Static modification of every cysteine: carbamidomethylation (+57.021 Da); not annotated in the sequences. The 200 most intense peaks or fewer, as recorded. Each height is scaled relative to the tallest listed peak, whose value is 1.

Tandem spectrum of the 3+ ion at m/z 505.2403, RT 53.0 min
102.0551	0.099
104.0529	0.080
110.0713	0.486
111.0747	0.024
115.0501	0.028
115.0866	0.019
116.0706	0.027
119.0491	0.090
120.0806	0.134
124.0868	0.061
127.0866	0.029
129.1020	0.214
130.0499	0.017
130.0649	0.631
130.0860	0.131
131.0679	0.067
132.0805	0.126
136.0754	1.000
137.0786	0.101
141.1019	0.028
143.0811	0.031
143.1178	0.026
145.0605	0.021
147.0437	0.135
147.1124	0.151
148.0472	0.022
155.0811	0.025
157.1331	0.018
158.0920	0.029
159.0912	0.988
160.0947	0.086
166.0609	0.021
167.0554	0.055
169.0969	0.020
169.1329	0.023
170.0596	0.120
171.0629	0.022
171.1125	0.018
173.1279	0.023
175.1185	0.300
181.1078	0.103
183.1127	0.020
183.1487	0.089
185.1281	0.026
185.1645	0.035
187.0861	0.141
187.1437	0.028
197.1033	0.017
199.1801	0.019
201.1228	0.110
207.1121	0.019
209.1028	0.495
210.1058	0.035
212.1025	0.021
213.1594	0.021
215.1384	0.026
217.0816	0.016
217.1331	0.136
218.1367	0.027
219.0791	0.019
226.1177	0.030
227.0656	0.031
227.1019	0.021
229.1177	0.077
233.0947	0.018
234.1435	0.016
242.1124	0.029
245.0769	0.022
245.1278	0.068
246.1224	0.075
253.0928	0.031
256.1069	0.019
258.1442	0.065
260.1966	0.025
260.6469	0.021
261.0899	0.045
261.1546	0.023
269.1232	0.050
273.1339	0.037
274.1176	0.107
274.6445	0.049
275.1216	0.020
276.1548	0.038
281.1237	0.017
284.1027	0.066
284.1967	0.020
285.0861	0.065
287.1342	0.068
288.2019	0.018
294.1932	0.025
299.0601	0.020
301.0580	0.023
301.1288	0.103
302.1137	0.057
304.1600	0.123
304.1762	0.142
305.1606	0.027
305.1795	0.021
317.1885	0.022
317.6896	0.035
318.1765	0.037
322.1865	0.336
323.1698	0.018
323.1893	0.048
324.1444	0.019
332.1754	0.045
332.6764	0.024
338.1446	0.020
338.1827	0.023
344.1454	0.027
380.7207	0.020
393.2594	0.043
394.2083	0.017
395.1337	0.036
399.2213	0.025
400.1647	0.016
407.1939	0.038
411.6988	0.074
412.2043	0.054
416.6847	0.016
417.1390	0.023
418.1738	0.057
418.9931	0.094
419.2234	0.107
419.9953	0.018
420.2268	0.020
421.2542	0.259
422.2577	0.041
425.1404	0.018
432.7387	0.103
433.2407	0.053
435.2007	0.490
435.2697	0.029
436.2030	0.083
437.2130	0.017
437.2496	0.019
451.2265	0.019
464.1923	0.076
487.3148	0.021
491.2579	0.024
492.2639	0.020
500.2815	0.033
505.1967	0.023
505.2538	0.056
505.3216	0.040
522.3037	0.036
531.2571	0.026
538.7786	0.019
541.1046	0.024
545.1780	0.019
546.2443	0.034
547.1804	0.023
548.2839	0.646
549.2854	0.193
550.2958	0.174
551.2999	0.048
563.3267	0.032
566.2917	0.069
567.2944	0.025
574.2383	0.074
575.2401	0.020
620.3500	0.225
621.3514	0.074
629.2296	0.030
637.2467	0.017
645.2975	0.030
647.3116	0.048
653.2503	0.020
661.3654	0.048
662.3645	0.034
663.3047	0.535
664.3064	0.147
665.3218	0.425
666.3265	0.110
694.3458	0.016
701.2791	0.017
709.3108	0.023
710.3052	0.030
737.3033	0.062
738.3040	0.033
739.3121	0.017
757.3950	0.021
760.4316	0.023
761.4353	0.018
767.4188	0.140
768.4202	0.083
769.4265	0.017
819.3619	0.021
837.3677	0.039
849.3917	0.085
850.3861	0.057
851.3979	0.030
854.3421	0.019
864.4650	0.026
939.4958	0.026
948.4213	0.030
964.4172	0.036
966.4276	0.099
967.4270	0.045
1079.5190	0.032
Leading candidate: HAIVEDWDLMER (very strong)
Modifications: none | Molecular formula: C66H100N18O21S | Calculated mass: 1512.7031 Da | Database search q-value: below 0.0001 | Precursor neutral mass: 1512.699 Da
Fragment assignments: 102.0551 is immonium E, 104.0529 is immonium M, 110.0713 is immonium H, 111.0747 is immonium H isotope, 157.1331 is int AI-CO, 158.0920 is y1-NH3, 159.0912 is immonium W, 160.0947 is immonium W isotope, 175.1185 is y1, 181.1078 is a2, 185.1281 is int AI, 185.1645 is int IV-CO, 201.1228 is int VE-CO, 209.1028 is b2, 210.1058 is b2 isotope, 213.1594 is int IV, 217.0816 is int ED-CO, 227.0656 is int ED-H2O, 229.1177 is int VE, 233.0947 is int ME-CO, 245.0769 is int ED, 261.0899 is int ME, 274.1176 is int DW-CO, 274.6445 is y4++, 275.1216 is int DW-CO isotope, 284.1967 is int AIV, 287.1342 is y2-NH3, 294.1932 is a3, 302.1137 is int DW, 304.1600 is y2, 304.1762 is b3-H2O, 305.1606 is y2 isotope, 305.1795 is b3-H2O isotope, 322.1865 is b3, 323.1893 is b3 isotope, 344.1454 is int VED, 393.2594 is a4, 416.6847 is y6-NH3++, 417.1390 is int DWD, 418.1738 is y3-NH3, 421.2542 is b4, 422.2577 is b4 isotope, 435.2007 is y3, 436.2030 is y3 isotope, 522.3037 is a5, 531.2571 is y4-NH3, 548.2839 is y4, 549.2854 is y4 isotope, 550.2958 is b5, 551.2999 is b5 isotope, 645.2975 is y5-H2O, 647.3116 is b6-H2O, 663.3047 is y5, 664.3064 is y5 isotope, 665.3218 is b6, 666.3265 is b6 isotope, 849.3917 is y6, 948.4213 is b8-H2O, 964.4172 is y7, 966.4276 is b8, 967.4270 is b8 isotope, 1079.5190 is b9

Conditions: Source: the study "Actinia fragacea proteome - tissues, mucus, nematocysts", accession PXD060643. The specimen is from Actinia fragacea. Peptides were produced with trypsin as the protease. Acquisition was done on Q Exactive HF.